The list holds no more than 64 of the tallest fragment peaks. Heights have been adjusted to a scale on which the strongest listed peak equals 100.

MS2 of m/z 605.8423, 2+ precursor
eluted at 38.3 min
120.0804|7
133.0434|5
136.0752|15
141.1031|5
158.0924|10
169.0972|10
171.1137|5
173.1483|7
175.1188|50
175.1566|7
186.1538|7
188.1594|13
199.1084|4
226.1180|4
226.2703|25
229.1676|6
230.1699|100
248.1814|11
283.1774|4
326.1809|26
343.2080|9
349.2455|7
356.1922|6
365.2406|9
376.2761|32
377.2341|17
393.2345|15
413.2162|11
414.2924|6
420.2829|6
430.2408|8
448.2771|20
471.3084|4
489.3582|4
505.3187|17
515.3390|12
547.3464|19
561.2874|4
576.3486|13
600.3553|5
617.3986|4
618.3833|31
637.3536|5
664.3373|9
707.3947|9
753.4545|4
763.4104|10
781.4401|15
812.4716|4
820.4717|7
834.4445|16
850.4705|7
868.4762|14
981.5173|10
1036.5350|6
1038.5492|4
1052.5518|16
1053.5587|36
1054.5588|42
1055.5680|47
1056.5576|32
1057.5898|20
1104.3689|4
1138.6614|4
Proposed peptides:
1) [+229.1629]-FAVAYSPAR (99%)
Modified residues: a TMT 6/10/11-plex tag on the N-terminus
Chemical formula: C54[13C]4H88N13[15N]O14
Theoretical neutral mass: 1209.6709 Da
Error: -0.7 ppm
Share of listed intensity explained: 46%
Bond coverage: 7 of 8
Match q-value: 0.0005
Order not shown by the fragments: P7-A8
What each peak is:
y1	175.1188
y3	343.2080
y4	430.2408
y6	664.3373
y7	763.4104
y8	834.4445
b1	377.2341
b2	448.2771
b3	547.3464
b4	618.3833
b5	781.4401
b6	868.4762
y1-NH3	158.0924
y3-NH3	326.1809
y4-NH3	413.2162
b6-H2O	850.4705
a1	349.2455
a2	420.2829
a5	753.4545
immonium F	120.0804
immonium Y	136.0752
whole tag	230.1699

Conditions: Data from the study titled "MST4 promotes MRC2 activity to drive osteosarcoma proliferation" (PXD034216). Organism: Homo sapiens. Protein digestion was performed with trypsin. Tandem mass spectra were obtained on Orbitrap Fusion by means of HCD fragmentation.